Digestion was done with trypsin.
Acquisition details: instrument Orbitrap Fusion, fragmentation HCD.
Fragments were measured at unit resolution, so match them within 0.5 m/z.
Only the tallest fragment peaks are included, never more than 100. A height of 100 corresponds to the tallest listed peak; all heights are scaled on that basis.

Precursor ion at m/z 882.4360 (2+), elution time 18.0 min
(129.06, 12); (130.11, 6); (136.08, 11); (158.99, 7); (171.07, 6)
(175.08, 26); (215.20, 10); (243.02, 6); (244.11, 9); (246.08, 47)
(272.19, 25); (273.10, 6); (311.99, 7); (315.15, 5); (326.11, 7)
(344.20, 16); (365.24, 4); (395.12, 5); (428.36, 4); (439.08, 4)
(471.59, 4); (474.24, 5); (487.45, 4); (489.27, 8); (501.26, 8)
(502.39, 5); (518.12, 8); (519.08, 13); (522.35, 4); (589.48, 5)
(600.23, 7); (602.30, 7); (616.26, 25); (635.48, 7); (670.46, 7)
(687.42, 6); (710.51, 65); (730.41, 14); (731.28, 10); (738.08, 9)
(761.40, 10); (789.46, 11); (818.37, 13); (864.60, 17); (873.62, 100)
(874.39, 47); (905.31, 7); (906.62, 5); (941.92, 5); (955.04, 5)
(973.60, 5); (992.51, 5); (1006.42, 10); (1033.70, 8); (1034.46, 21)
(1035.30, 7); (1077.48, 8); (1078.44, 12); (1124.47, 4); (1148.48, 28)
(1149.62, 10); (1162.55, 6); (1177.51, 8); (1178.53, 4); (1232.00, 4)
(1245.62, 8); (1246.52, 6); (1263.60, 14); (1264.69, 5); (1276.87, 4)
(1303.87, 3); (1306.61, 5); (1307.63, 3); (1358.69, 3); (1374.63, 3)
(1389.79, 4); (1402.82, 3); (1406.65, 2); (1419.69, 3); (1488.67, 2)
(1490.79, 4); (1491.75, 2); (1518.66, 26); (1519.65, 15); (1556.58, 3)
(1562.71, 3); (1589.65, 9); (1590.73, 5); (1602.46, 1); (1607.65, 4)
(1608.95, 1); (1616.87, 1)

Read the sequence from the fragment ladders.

Precursor (2+) at m/z 882.4360: neutral mass 1762.857 Da.

y series, read from the C-terminus, starting from water plus a proton (19.018):
y1 175.08: +156.06 = R
y2 246.08: +71.00 = A
y4 489.27: +243.19 = a gap consistent with D + K/Q, or E + N, or G + W, or R + S
y5 602.30: +113.03 = L/I
y6 730.41: +128.11 = K/Q
y8 1006.42: +276.01 = a gap consistent with E + F, or E + M(+15.99), or L/I + Y
y9 1077.48: +71.06 = A
y10 1148.48: +71.00 = A
y11 1263.60: +115.12 = D
y12 1419.69: +156.09 = R
From the end of the y ladder to the whole peptide (MH+): 344.17 = a gap of unknown composition

b series, read from the N-terminus, beginning at a proton (1.007):
b2 158.99: +157.98 = a gap consistent with A + S, or G + T
b 501.26: +342.27 = a gap consistent with R + W
b 616.26: +115.00 = D
b 687.42: +71.16 = A
b 905.31: +217.89 = a gap consistent with A + F, or A + M(+15.99), or C + D, or M + S
b 1034.46: +129.15 = E
b 1162.55: +128.09 = K/Q
b 1389.79: +227.24 = a gap consistent with A + R, or K/Q + V, or L/I + N
b 1518.66: +128.87 = E
b 1589.65: +70.99 = A
Difference between MH+ less water and the last b ion: 156.20 = R

Across the two ladders, b 158.99 to the complement of y 1419.69: 186.19 = a gap consistent with W, or A + D, or E + G, or S + V
Across the two ladders, b 905.31 to the complement of y 1006.42: 146.86 = F
Across the two ladders, b 1389.79 to the complement of y 489.27: 114.19 = N

Reading, N- to C-terminus: <gap 157.98><gap 186.19>RDAAFE(K/Q)LNEAR (unresolved stretches are given as masses). I and L are not distinguished.

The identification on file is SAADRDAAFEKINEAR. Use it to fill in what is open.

- SA: calculated 158.069, observed 157.98
- AD: calculated 186.064, observed 186.19
Its calculated mass is 1762.860 Da, and the precursor gives 1762.857.

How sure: 0.99
Marked peaks: 175.08 = y1, 246.08 = y2, 489.27 = y4, 602.30 = y5, 730.41 = y6, 1006.42 = y8, 1077.48 = y9, 1148.48 = y10, 1263.60 = y11, 1419.69 = y12, 710.51 = y12^2, 158.99 = b2, 501.26 = b5, 616.26 = b6, 687.42 = b7, 905.31 = b9, 1034.46 = b10, 1162.55 = b11, 1389.79 = b13, 1518.66 = b14, 1589.65 = b15, 1245.62 = y11-18, 873.62 = precursor-18^2, 1035.30 = b10 13C, 1149.62 = y10 13C, 1264.69 = y11 13C, 1519.65 = b14 13C, 1590.73 = b15 13C